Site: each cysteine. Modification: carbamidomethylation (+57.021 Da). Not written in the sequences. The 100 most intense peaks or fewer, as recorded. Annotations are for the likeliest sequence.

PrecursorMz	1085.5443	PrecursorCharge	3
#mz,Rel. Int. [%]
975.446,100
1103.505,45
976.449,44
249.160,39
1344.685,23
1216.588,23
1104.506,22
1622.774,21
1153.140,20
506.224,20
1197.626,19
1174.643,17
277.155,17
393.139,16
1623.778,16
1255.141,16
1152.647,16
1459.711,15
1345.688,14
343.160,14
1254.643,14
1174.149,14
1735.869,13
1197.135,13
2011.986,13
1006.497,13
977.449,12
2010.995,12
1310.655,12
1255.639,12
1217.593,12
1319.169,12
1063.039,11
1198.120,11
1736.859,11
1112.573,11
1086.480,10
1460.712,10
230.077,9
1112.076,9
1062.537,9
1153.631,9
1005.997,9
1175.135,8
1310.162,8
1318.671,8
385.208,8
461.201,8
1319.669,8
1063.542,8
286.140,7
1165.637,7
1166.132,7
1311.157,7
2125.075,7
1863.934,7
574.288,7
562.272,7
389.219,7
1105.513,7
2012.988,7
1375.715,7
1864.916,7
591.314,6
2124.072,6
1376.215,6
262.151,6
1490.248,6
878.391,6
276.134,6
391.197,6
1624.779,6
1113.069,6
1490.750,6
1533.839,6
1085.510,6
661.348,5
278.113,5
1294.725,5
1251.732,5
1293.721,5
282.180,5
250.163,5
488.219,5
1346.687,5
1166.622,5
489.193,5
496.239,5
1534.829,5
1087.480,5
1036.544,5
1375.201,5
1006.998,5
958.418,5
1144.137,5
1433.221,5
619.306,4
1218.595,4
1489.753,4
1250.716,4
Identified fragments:
- 262.151: y2
- 562.272: y4
- 661.348: y5
- 878.391: y7
- 975.446: y8
- 488.219: y8^2
- 1103.505: y9
- 1216.588: y10
- 1344.685: y11
- 1459.711: y12
- 1622.774: y13
- 1735.869: y14
- 1863.934: y15
- 2010.995: y16
- 1005.997: y16^2
- 2124.072: y17
- 1062.537: y17^2
- 1112.076: y18^2
- 1197.135: y20^2
- 1254.643: y21^2
- 1318.671: y22^2
- 1375.201: y23^2
- 1489.753: y25^2
- 277.155: b2
- 391.197: b3
- 506.224: b4
- 619.306: b5
- 958.418: y8-NH3
- 1310.162: y22-NH3^2
- 489.193: b4-NH3
- 249.160: a2
- 591.314: a5
- 230.077: int. ND
- 276.134: int. FQ
- 278.113: int. YN
- 286.140: int. DGL
- 343.160: int. NDL
- 385.208: int. DGLV
- 389.219: int. IFQ
- 393.139: int. YND
- 250.163: a2 M+1
- 976.449: y8 M+1
- 977.449: y8 M+2
- 1006.497: y16^2 M+1
- 1006.998: y16^2 M+2
- 1063.039: y17^2 M+1
- 1063.542: y17^2 M+2
- 1104.506: y9 M+1
- 1105.513: y9 M+2
- 1112.573: y18^2 M+1
- 1113.069: y18^2 M+2
- 1197.626: y20^2 M+1
- 1198.120: y20^2 M+2
- 1217.593: y10 M+1
- 1218.595: y10 M+2
- 1255.141: y21^2 M+1
- 1255.639: y21^2 M+2
- 1310.655: y22-NH3^2 M+1
- 1311.157: y22-NH3^2 M+2
- 1319.169: y22^2 M+1
- 1319.669: y22^2 M+2
- 1345.688: y11 M+1
- 1346.687: y11 M+2
- 1460.712: y12 M+1
- 1490.248: y25^2 M+1
- 1490.750: y25^2 M+2
- 1623.778: y13 M+1
- 1624.779: y13 M+2
- 1736.859: y14 M+1
- 2011.986: y16 M+1
- 2012.988: y16 M+2
- 2125.075: y17 M+1
Putative IDs:
1. LYNDLQDGLVIFQLYDKIQPGCVNWSR (prob. 99%)
Modified residues: only the fixed ones
Molecular formula: C148H224N38O43S
Monoisotopic mass: 3253.6230 Da
Error: -3.7 ppm
Matched intensity: 81%
Residues the ladder does not order: L1-Y2, G8-L9, G21-C22, N24-W25, S26-R27

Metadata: Species sampled: Dreissena polymorpha. Protein cleavage by trypsin. Measurements were performed with Q Exactive as the instrument.